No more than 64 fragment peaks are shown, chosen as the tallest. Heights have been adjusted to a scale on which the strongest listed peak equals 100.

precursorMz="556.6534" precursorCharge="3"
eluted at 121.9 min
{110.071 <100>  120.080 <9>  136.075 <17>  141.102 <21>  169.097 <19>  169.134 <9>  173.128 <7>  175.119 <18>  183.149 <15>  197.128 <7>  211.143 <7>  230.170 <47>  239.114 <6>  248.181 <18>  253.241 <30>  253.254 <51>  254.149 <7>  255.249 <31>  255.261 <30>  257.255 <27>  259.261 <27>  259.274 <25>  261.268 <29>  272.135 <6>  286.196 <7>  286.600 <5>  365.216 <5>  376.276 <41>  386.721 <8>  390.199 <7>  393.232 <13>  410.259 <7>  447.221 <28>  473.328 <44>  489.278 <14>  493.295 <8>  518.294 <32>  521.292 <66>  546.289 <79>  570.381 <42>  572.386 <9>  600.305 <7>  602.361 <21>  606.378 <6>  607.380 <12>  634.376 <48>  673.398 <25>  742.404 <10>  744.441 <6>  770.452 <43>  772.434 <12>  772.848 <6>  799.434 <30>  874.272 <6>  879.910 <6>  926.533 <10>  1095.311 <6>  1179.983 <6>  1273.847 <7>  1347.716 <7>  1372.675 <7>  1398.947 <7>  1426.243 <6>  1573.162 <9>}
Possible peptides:
#1 [TMT6plex]-C[Carbamidomethyl]GVPVGVPALTVNR, probability 99%
Elemental formula: C70[13C]4H127N20[15N]O20S | Mass error: -0.5 ppm | Backbone bonds with an ion: 10 of 13 | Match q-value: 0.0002 | Neutral mass: 1666.938 Da
Marked peaks: 175.119 (y1) | 489.278 (y4) | 602.361 (y5) | 673.398 (y6) | 770.452 (y7) | 926.533 (y9) | 390.199 (b1) | 447.221 (b2) | 546.289 (b3) | 742.404 (b5) | 799.434 (b6) | 272.135 (y2-NH3) | 518.294 (a3) | 254.149 (int. GVP) | 230.170 (whole tag)

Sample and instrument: Taxon: Mytilus galloprovincialis. The sample: material: oocytes; multiplexed conditions: seawater control, DMSO 1.5 M, ethylene glycol 1.5 M, each cryoprotectant with flash freezing or monitored slow freezing; fraction: 7. The protease used was trypsin. For these measurements the instrument was LTQ Orbitrap Elite.